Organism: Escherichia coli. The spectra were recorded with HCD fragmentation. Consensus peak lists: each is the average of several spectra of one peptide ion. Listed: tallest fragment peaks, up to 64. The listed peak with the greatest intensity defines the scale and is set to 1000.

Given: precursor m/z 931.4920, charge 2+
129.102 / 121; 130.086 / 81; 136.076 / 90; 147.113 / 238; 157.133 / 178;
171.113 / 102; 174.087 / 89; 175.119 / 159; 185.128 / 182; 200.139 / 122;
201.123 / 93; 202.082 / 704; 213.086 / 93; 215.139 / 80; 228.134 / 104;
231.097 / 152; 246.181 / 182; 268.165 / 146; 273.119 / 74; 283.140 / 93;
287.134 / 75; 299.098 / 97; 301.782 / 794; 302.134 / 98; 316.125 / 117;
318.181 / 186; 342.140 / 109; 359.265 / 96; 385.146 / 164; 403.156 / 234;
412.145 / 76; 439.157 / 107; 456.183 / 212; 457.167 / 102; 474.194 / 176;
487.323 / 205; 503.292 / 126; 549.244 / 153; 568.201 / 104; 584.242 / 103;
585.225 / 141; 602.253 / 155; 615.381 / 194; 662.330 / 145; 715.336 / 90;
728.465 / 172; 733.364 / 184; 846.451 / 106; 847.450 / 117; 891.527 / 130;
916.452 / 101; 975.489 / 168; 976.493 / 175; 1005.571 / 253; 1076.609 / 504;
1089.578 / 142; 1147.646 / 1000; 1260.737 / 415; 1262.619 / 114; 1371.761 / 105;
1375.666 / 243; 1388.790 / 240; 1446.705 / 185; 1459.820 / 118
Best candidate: NSNSAQIAANYLQQIVK [99%]
Modifications: none; Elemental formula: C80H132N24O27; Explained intensity: 64%; Bonds covered: 15 of 16
Fragment annotation: y1-H2O = 129.102, y1-NH3 = 130.086, immonium Y = 136.076, y1 = 147.113, internal IA-CO = 157.133, a2 = 174.087, internal IA = 185.128, b2 = 202.082, y2 = 246.181, internal NSA = 273.119, internal SAQ = 287.134, b3-NH3 = 299.098, b3 = 316.125, y3 = 359.265, b4-H2O = 385.146, b4 = 403.156, b5-H2O = 456.183, b5-NH3 = 457.167, b5 = 474.194, y4 = 487.323, y8++ = 503.292, b6-H2O = 584.242, b6-NH3 = 585.225, b6 = 602.253, y5 = 615.381, b7 = 715.336, y6 = 728.465, y7 = 891.527, y8 = 1005.571, y9 = 1076.609, y10 = 1147.646, y11 = 1260.737, y12-NH3 = 1371.761, b13 = 1375.666, y12 = 1388.790, y13 = 1459.820